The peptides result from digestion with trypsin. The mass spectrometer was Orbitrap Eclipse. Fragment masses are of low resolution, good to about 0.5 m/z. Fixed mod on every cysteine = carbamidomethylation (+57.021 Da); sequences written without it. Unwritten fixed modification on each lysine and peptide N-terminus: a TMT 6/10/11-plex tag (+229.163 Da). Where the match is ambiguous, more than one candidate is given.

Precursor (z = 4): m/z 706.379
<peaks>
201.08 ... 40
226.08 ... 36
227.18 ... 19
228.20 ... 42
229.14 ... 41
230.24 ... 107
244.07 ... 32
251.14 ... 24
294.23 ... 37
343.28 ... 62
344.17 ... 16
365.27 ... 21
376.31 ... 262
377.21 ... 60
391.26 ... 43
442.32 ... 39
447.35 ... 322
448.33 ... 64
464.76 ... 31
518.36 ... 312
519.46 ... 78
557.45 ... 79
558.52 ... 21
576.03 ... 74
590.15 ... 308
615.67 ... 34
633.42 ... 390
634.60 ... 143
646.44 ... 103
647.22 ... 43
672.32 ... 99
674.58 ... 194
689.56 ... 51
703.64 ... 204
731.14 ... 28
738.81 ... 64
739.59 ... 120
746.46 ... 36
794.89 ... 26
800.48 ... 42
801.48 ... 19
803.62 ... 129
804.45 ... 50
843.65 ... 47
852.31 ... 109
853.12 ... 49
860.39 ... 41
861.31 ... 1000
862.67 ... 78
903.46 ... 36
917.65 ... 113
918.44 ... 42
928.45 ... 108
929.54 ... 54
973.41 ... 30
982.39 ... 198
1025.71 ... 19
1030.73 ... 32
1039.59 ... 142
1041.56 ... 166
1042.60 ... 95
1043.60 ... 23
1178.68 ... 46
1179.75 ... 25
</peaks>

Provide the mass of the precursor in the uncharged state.
Applying (m/z − 1.00728) × 4 yields 2821.487 Da.

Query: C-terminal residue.
Lysine, written K.

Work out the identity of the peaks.
ion	m/z
y1	376.31
y2	447.35
y3	518.36
y4	633.42
y5	746.46
b1	343.28
b2	442.32
b3	557.45
b4	672.32
b5	800.48
b6	928.45
b7	1041.56
b8	1178.68
b8++	590.15
b9++	646.44
b10++	703.64
b12++	803.62
b13++	861.31
b14++	917.65
b15++	982.39
b13-H2O++ or b13-NH3++	852.31
y1 iso1	377.21
y2 iso1	448.33
y3 iso1	519.46
b3 iso1	558.52
y4 iso1	634.60
b5 iso1	801.48
b6 iso1	929.54
b7 iso1	1042.60
b8 iso1	1179.75

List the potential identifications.
* LVDDQQLHLNAEDIENLDAAK (99%)

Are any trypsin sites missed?
None.

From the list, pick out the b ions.
b1, b2, b3, b4, b5, b6, b7, b8, b9, b10, b12, b13, b14 and b15.

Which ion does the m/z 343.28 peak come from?
That peak, m/z 343.28, is b1: the first residue (L), charge 1+.